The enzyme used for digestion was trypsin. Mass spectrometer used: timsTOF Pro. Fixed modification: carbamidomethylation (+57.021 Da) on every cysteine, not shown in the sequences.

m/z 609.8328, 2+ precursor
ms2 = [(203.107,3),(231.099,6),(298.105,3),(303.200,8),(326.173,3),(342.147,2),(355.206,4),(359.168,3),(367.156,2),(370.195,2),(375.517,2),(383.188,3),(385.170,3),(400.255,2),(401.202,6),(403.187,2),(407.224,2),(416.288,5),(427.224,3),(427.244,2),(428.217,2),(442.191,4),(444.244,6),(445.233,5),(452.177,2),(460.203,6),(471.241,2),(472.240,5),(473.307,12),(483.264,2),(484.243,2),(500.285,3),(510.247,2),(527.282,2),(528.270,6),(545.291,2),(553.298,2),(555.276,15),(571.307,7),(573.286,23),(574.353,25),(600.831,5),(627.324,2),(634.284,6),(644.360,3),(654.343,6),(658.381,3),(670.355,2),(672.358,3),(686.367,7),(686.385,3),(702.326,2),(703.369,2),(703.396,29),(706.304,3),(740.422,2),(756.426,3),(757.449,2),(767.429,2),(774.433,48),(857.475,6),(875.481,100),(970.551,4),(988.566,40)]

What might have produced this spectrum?
TEITAETGLVGK
Reliability: firm
Could also be: none

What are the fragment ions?
231.10,b2
303.20,y3
326.17,b3-18
401.20,ETGL internal
416.29,y4
427.22,b4-18
445.23,b4
473.31,y5
574.35,y6
600.83,prec-18^2+
686.37,y7-17
703.40,y7
756.43,y8-18
774.43,y8
857.48,y9-18
875.48,y9
970.55,y10-18
988.57,y10

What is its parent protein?
Vitellogenin-2-like (LOC116055329, A0A8D0ADA5, Sander lucioperca), residues 1313 to 1324; number of other genes with the same peptide: 6.

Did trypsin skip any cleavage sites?
None were missed.